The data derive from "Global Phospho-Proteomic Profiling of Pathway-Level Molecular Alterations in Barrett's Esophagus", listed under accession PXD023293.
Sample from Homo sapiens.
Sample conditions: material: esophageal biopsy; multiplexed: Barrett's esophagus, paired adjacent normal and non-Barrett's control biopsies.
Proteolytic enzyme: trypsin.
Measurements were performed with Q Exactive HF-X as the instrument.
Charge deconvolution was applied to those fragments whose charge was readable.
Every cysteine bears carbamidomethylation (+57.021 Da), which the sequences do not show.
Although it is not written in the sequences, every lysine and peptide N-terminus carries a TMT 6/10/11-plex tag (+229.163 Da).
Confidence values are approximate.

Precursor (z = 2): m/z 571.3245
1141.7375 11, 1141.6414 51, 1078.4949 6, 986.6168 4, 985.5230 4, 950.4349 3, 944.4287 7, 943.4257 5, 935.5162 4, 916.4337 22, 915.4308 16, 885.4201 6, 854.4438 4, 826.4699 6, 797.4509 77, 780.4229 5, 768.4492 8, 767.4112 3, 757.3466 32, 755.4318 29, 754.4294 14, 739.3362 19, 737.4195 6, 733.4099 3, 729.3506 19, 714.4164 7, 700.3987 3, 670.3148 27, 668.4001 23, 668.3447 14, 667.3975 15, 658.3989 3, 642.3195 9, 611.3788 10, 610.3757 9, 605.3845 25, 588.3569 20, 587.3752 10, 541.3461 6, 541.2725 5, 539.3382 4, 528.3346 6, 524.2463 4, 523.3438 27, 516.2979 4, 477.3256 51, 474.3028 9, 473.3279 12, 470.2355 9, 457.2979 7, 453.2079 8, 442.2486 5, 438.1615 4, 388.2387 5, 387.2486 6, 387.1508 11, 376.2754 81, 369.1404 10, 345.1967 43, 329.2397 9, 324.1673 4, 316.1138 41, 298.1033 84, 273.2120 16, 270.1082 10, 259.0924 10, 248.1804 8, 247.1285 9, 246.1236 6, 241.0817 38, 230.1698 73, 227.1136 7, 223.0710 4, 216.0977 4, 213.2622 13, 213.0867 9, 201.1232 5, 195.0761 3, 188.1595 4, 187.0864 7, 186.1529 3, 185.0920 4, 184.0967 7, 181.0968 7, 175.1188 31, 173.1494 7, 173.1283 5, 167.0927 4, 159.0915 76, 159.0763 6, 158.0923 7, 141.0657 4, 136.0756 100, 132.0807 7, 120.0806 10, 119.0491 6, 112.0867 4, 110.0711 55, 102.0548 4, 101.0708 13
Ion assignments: 175.12 (y(1) +R), 474.30 (y(4) +VSL), 700.40 (y(6) +PE), 797.45 (y(7) +P), 345.20 (b(1) +D), 442.25 (b(2) +P), 668.34 (b(4) +PE), 767.41 (b(5) +V), 854.44 (b(6) +S), 158.09 (y(1)-17), 780.42 (y(7)-17), 1141.64 (precursor), 102.05 (immonium E), 112.09 (immonium R-17), 230.17 (tag ion)
Best candidate: DPPEVSLR
Probability correct: 90%
Modifications: only the fixed ones; Chemical formula: C47[13C]4H85N12[15N]O16; Monoisotopic mass: 1140.6342 Da; Mass error: +0.2 ppm; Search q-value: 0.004; Stretches of unproven order: P3-E4